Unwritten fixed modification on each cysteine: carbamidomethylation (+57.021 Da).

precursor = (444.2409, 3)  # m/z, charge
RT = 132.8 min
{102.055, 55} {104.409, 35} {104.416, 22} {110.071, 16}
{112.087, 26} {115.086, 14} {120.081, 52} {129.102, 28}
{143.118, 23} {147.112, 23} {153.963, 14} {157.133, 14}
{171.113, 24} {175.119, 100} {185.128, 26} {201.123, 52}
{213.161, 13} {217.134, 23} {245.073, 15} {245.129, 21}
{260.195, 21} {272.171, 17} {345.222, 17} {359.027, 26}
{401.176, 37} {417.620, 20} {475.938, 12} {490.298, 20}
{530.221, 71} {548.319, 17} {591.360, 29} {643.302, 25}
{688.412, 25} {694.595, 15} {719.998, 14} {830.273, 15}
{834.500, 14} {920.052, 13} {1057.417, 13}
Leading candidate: REDEIPFVVAR 99%
Modifications: none | Formula: C59H95N17O18 | Bond coverage: 6 of 10 | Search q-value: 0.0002 | Protein: Aconitate hydratase (acnA_2, A0ABR4RDX1) | Protein positions: 75-85 | Measured neutral mass: 1329.701 Da
Fragment matches: 102.055 (imm E); 112.087 (imm R-NH3); 120.081 (imm F); 175.119 (y1+); 345.222 (y3+); 401.176 (b3+); 530.221 (b4+); 591.360 (y5+); 643.302 (b5+); 688.412 (y6+)

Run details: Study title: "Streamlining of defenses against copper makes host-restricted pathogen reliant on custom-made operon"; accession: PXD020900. Derived from Bordetella bronchiseptica. Recorded for this sample: material: cells; medium: Stainer-Scholte medium. Digestion: trypsin. The mass spectrometer used for acquisition was Q Exactive.